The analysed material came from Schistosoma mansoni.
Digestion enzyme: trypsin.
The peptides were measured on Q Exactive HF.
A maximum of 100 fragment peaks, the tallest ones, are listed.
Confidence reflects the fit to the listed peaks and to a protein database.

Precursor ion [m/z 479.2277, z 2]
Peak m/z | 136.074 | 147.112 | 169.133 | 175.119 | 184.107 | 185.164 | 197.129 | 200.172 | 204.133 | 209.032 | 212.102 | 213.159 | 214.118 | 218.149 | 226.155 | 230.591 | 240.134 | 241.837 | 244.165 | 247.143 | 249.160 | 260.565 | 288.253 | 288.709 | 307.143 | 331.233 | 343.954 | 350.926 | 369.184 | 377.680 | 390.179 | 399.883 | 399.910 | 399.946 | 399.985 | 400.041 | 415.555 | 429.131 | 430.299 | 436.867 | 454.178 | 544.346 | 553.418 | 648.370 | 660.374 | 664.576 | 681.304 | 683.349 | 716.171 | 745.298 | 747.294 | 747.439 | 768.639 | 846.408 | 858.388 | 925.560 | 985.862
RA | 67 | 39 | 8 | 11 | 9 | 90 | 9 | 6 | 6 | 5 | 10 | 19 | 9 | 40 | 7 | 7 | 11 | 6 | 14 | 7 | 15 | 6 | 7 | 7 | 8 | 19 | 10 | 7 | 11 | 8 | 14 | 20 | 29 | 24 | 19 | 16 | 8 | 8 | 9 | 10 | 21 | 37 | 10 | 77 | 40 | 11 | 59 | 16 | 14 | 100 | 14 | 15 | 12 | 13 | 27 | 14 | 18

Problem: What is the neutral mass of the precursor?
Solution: Computed: 956.441 Da. Method: (m/z − 1.00728) × 2.

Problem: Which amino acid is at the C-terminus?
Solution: That is lysine (K).

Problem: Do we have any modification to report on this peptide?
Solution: Yes, the following: oxidation on M5 and carbamidomethylation on C6.

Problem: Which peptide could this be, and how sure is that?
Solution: VLYQM[Oxidation]C[Carbamidomethyl]K
ID confidence: near certain

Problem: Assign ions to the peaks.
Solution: 147.112 y1 +K, 307.143 y2 +C[Carbamidomethyl], 454.178 y3 +M[Oxidation], 745.298 y5 +YQ, 858.388 y6 +L, 213.159 b2 +VL, 390.179 y3-64, 681.304 y5-64, 185.164 a2, 136.074 Imm-Y